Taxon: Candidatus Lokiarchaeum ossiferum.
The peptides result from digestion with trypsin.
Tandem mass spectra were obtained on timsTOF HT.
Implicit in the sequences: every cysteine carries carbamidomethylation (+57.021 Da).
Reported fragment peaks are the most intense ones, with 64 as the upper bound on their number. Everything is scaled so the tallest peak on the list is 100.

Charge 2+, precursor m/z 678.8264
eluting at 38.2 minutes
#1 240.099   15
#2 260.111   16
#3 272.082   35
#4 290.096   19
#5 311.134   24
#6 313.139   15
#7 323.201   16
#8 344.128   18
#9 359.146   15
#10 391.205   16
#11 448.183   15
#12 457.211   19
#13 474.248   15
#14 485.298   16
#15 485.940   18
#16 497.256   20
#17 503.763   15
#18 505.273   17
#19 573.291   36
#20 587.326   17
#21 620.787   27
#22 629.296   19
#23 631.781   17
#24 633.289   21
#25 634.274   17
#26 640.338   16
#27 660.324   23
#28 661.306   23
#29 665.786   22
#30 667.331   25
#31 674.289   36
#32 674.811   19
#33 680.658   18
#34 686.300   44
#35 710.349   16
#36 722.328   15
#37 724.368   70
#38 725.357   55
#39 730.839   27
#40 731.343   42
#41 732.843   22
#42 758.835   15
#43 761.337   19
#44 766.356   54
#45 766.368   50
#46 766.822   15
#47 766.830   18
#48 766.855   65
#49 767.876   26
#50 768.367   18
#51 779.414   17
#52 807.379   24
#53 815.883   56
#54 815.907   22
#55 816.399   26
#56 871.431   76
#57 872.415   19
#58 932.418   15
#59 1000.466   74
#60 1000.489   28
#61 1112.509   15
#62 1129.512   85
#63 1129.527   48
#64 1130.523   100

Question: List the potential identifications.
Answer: VQEEFGYLSER
Estimated confidence: 99%

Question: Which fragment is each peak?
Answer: y5 667.331, y6 724.368, y7 871.431, y8 1000.466, y9 1129.512, y10^2+ 629.296, b5 633.289, y9-NH3 1112.509, y10-NH3^2+ 620.787, y9 isotope 1130.523

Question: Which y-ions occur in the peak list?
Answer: y5, y6, y7, y8, y9 and y10.

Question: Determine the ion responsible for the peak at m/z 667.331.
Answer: The peak at m/z 667.331 belongs to y5, i.e. the last 5 residues (YLSER), charge 1+.

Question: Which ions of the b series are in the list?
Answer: b5.

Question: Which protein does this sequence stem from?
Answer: NADH-quinone oxidoreductase subunit NuoE (NEF87_001207, A0ABY6HPU9), residues 30 to 40.